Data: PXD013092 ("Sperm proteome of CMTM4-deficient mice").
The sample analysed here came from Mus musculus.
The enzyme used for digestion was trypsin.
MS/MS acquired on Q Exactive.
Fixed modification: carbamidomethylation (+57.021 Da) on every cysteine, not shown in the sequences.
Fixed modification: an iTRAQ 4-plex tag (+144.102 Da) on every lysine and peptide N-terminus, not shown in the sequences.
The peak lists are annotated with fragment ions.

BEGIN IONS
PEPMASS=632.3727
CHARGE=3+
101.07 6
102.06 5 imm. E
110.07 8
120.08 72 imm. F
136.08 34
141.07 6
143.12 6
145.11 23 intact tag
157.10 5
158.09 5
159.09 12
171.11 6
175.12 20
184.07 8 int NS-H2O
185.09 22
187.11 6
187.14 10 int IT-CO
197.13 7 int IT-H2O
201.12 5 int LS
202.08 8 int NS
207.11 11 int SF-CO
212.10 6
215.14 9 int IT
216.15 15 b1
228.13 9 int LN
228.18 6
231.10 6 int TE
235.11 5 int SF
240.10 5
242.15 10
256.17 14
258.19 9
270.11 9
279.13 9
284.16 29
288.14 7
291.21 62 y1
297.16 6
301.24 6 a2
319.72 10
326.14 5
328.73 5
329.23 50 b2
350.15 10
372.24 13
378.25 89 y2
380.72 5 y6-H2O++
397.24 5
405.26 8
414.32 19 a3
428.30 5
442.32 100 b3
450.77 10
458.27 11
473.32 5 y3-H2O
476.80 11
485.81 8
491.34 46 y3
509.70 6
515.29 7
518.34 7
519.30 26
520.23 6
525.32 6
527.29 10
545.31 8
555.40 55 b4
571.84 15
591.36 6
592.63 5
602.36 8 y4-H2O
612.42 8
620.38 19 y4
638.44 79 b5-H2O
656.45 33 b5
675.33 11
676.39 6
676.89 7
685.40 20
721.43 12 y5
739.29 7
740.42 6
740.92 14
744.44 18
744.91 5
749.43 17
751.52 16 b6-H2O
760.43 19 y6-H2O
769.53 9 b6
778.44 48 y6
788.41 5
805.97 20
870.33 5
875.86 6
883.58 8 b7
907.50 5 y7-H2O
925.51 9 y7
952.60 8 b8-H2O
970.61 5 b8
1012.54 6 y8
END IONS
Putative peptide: ALIITLNSFGTELSK
Certainty: 0.99
Other possibilities: none found
PTMs: only the fixed ones
Calculated mass: 1894.1019 Da
Matched intensity: 60%
Bonds covered: 14 of 14
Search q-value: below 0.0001
From protein: V-type proton ATPase subunit d 2 (Atp6v0d2, Q80SY3)
Measured neutral mass: 1894.096 Da
Residues whose order the peaks leave open: none